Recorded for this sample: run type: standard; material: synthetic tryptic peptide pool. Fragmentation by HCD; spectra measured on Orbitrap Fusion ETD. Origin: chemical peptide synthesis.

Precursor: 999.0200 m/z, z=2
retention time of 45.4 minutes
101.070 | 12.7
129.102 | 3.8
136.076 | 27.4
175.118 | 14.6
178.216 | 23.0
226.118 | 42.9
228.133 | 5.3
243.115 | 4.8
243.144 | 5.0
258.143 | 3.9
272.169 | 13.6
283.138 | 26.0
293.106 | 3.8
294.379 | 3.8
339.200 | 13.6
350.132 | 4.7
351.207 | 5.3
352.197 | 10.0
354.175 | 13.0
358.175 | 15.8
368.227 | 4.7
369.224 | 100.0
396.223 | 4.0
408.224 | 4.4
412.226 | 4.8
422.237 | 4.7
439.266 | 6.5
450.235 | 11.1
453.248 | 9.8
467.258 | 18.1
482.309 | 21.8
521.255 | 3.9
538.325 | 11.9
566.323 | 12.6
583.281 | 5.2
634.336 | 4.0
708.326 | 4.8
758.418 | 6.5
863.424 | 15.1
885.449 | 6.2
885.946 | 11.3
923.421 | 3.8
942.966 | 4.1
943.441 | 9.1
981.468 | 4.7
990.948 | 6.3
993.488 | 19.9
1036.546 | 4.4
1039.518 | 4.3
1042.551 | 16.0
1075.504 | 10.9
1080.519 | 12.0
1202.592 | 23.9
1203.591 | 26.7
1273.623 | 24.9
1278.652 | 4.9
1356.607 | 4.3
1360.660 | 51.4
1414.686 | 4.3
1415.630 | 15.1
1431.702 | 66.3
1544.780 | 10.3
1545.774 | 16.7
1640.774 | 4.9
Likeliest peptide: VAGPQIASAC(cam)GNLFELPPR (very high)
Elemental formula: C88H141N25O26S
Calculated mass: 1996.0200 Da
Error: +2.7 ppm
Matched intensity: 67%
Bonds covered: 12 of 18
Precursor neutral mass: 1996.025 Da
Peak annotations:
101.070 | 12.7 immonium Q
129.102 | 3.8 unknown
136.076 | 27.4 unknown
175.118 | 14.6 y1
178.216 | 23.0 unknown
226.118 | 42.9 int PQ
228.133 | 5.3 b3
243.115 | 4.8 unknown
243.144 | 5.0 unknown
258.143 | 3.9 unknown
272.169 | 13.6 y2
283.138 | 26.0 int GPQ
293.106 | 3.8 unknown
294.379 | 3.8 unknown
339.200 | 13.6 int PQI
350.132 | 4.7 unknown
351.207 | 5.3 y3-H2O
352.197 | 10.0 y3-NH3
354.175 | 13.0 int AGPQ
358.175 | 15.8 unknown
368.227 | 4.7 unknown
369.224 | 100.0 y3
396.223 | 4.0 int GPQI
408.224 | 4.4 unknown
412.226 | 4.8 unknown
422.237 | 4.7 unknown
439.266 | 6.5 unknown
450.235 | 11.1 unknown
453.248 | 9.8 b5
467.258 | 18.1 unknown
482.309 | 21.8 y4
521.255 | 3.9 unknown
538.325 | 11.9 a6
566.323 | 12.6 b6
583.281 | 5.2 unknown
634.336 | 4.0 unknown
708.326 | 4.8 unknown
758.418 | 6.5 y6
863.424 | 15.1 unknown
885.449 | 6.2 y16^2
885.946 | 11.3 y16^2+i
923.421 | 3.8 unknown
942.966 | 4.1 unknown
943.441 | 9.1 unknown
981.468 | 4.7 unknown
990.948 | 6.3 unknown
993.488 | 19.9 unknown
1036.546 | 4.4 unknown
1039.518 | 4.3 unknown
1042.551 | 16.0 y9
1075.504 | 10.9 unknown
1080.519 | 12.0 unknown
1202.592 | 23.9 y10
1203.591 | 26.7 y10+i
1273.623 | 24.9 y11
1278.652 | 4.9 unknown
1356.607 | 4.3 unknown
1360.660 | 51.4 y12
1414.686 | 4.3 y13-NH3
1415.630 | 15.1 unknown
1431.702 | 66.3 y13
1544.780 | 10.3 y14
1545.774 | 16.7 y14+i
1640.774 | 4.9 unknown